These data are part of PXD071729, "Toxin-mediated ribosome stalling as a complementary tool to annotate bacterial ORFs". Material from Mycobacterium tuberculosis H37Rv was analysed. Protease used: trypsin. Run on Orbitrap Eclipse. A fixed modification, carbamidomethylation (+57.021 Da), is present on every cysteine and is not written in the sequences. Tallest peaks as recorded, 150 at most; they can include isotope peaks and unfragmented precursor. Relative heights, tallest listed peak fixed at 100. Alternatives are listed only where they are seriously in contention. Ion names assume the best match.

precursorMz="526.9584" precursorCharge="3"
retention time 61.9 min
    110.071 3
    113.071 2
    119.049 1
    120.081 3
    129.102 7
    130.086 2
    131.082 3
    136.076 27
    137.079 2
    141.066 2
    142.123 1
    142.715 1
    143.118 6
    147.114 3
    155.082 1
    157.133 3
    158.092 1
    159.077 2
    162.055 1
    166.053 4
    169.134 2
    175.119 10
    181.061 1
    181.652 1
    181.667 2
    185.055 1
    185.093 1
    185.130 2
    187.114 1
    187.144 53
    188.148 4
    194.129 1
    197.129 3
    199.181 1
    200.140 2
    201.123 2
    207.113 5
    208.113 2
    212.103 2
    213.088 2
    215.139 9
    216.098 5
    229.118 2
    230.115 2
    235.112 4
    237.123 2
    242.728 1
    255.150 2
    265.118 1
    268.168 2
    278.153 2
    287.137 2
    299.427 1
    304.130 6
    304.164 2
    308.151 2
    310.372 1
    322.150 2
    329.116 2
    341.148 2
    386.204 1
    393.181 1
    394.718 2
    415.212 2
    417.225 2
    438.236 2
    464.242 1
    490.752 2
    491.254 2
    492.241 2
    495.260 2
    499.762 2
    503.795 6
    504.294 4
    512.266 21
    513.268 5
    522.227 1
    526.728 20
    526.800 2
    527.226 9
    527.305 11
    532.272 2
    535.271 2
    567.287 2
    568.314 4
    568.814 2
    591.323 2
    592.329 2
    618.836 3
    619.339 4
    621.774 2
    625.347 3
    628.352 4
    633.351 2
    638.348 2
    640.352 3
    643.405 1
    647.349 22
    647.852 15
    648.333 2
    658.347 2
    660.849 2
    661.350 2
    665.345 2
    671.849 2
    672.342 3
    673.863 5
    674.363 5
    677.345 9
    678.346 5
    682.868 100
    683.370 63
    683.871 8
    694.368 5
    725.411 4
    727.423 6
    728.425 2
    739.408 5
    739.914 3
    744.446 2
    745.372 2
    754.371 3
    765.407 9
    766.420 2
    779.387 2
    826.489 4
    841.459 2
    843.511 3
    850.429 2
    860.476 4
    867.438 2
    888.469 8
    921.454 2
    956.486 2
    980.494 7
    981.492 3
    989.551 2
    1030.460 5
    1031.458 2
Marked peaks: 175.12 [y1 +R], 744.45 [y6], 843.51 [y7 +V], 503.80 [y8++ +Y], 568.31 [y9++ +E], 618.84 [y10++ +T], 647.35 [y11++ +G], 682.87 [y12++ +A], 739.41 [y13++ +L], 215.14 [b2 +TL], 158.09 [y1-NH3], 628.35 [y5-NH3], 727.42 [y6-NH3], 826.49 [y7-NH3], 989.55 [y8-NH3], 638.35 [y11-H2O++], 673.86 [y12-H2O++], 197.13 [b2-H2O], 268.17 [b3-H2O], 694.37 [b13-NH3++], 187.14 [a2], 131.08 [int(GT-CO)], 141.07 [int(GT-H2O)], 157.13 [int(LA-CO)], 159.08 [int(GT)], 185.13 [int(LA)], 201.12 [int(VT)], 212.10 [int(AGT-H2O)], 230.12 [int(AGT)], 136.08 [imm Y], 137.08 [imm Y M+1], 188.15 [a2 M+1], 504.29 [y8++ M+1], 568.81 [y9++ M+1], 619.34 [y10++ M+1], 647.85 [y11++ M+1], 674.36 [y12-H2O++ M+1], 683.37 [y12++ M+1], 683.87 [y12++ M+2], 728.43 [y6-NH3 M+1], 739.91 [y13++ M+1]
Suggested sequence: TLAGTEYVVTVNRR (almost certain, 99%)
PTMs: none
Elemental formula: C68H115N21O22
Mass error: +0.5 ppm
Matched intensity: 58%
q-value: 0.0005
From protein: Uncharacterized protein Rv2000 (Rv2000, P9WLN7)
Protein's organism: Mycobacterium tuberculosis
Measured neutral mass: 1577.853 Da